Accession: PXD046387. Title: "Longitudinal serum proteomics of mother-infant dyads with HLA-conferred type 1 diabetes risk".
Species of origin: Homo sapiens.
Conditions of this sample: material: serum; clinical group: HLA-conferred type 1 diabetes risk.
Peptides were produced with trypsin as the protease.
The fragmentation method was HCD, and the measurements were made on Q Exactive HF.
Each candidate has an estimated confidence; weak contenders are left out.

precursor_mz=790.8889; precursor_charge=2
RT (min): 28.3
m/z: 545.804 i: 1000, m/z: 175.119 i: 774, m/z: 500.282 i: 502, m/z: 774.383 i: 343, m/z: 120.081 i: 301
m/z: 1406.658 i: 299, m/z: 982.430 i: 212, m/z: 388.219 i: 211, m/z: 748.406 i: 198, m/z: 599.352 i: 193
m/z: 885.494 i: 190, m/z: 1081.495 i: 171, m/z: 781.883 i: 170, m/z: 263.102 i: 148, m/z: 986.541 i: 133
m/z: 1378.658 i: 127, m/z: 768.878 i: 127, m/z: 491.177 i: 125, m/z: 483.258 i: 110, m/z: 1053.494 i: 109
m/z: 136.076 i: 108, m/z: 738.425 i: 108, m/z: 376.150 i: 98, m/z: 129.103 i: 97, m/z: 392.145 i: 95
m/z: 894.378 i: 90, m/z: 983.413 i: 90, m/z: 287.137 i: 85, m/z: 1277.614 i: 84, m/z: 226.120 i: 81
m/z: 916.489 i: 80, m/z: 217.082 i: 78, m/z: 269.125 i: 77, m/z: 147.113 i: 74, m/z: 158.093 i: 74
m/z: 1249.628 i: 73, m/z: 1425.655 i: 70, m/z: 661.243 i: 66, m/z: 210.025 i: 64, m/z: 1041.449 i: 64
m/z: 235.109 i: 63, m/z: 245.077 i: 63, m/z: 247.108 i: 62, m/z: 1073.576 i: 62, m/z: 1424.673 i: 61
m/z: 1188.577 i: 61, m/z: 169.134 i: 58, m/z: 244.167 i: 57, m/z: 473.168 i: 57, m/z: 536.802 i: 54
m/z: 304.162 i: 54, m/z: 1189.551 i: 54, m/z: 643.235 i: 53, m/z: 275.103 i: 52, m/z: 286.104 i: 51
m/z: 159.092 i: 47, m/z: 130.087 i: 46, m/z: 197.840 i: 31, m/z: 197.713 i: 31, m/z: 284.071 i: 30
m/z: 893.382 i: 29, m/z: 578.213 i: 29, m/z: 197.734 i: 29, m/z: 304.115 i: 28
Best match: (-17.03)-QYTDSTFRVPVER
Confidence: almost certain, 99%
Lower-ranked matches: none
PTMs: cyclisation to pyroglutamate on the N-terminus
Molecular formula: C70H105N19O23
Calculated monoisotopic mass: 1579.7631 Da
Error: +0.1 ppm
Matched intensity: 68%
Cleavages seen: 8 of 12
Protein: Ceruloplasmin (CP, P00450)
Stretches of unproven order: Q1-Y2, T6-R8, P10-V11
Labelled peaks: 175.119 y(1), 304.162 y(2), 500.282 y(4), 599.352 y(5), 545.804 y(9)++, 275.103 b(2), 376.150 b(3), 491.177 b(4), 578.213 b(5), 982.430 b(8), 1081.495 b(9), 1277.614 b(11), 1406.658 b(12), 158.093 y(1)-NH3, 287.137 y(2)-NH3, 483.258 y(4)-NH3, 738.425 y(6)-NH3, 885.494 y(7)-NH3, 986.541 y(8)-NH3, 1073.576 y(9)-NH3, 536.802 y(9)-H2O++, 473.168 b(4)-H2O, 661.243 b(6)-H2O, 247.108 a(2), 1053.494 a(9), 1249.628 a(11), 1378.658 a(12), 781.883 precursor-H2O++, 217.082 int. TD, 286.104 int. TDS-H2O, 304.115 int. TDS, 120.081 immonium F, 136.076 immonium Y